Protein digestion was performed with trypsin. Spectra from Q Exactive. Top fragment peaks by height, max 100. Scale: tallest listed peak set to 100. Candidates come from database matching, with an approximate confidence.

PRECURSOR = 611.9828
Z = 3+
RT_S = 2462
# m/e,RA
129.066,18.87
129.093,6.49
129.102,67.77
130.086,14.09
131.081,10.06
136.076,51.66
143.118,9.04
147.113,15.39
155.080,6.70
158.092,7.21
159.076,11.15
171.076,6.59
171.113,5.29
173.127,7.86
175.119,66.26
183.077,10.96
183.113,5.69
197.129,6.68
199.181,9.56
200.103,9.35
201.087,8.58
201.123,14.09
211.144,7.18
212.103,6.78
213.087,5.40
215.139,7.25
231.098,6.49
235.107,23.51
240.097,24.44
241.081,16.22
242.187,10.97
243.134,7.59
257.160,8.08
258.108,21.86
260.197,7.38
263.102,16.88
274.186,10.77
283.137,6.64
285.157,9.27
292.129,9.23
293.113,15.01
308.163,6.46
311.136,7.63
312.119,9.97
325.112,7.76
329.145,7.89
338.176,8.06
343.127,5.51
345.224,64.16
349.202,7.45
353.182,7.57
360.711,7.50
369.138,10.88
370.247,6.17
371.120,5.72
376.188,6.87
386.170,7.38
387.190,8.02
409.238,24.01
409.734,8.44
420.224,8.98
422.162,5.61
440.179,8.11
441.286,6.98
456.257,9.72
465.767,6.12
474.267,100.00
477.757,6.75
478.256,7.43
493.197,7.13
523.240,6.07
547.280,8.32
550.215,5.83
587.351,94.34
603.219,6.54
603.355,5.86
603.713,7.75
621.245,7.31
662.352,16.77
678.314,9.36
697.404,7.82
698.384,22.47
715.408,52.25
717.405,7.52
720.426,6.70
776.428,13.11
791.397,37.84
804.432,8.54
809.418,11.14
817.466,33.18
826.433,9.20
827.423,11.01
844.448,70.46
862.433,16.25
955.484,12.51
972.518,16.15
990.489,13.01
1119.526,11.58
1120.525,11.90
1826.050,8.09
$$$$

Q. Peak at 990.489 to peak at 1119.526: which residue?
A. The gap comes to 129.037. The residue that fits is glutamate (E), residue mass 129.043.

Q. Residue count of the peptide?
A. Length: 16 residues.

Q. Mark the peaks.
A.
mz,ion
175.119,y_1 +R
274.186,y_2 +V
345.224,y_3 +A
474.267,y_4 +E
587.351,y_5 +L
715.408,y_6 +Q
844.448,y_7 +E
972.518,y_8 +Q
242.187,b_2 +LK
370.247,b_4 +GA
662.352,b_6 +YE
791.397,b_7 +E
862.433,b_8 +A
990.489,b_9 +Q
1119.526,b_10 +E
158.092,y_1-NH3
257.160,y_2-NH3
456.257,y_4-H2O
697.404,y_6-H2O
698.384,y_6-NH3
349.202,y_6-H2O²⁺
826.433,y_7-H2O
827.423,y_7-NH3
955.484,y_8-NH3
477.757,y_8-H2O²⁺
129.066,int GA
143.118,int AV-CO
171.113,int AV
183.077,int EA-H2O
200.103,int AQ
201.087,int EA
215.139,int LE-CO
235.107,int AY
240.097,int QE-H2O
243.134,int LE
258.108,int QE
292.129,int GAY
293.113,int YE
311.136,int EAQ-H2O
329.145,int EAQ
386.170,int QEQ
420.224,int KGAY
136.076,Imm-Y
478.256,y_8-H2O²⁺ isotope
1120.525,b_10 isotope

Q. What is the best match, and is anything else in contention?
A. LKGAYEEAQEQLEAVR 98%

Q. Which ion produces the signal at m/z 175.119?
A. For m/z 175.119, the assignment is y_1: the last residue (R), charge 1+.

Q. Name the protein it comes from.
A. Myosin heavy chain, muscle-like (LOC103512418, A0A3Q0IZQ4), residues 790 to 805 (other genes whose proteins hold it: 1).

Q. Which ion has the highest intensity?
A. Ion y_4 is the peak at m/z 474.267: the last 4 residues (EAVR), charge 1+.

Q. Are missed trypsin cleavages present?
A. 1 missed: after K2.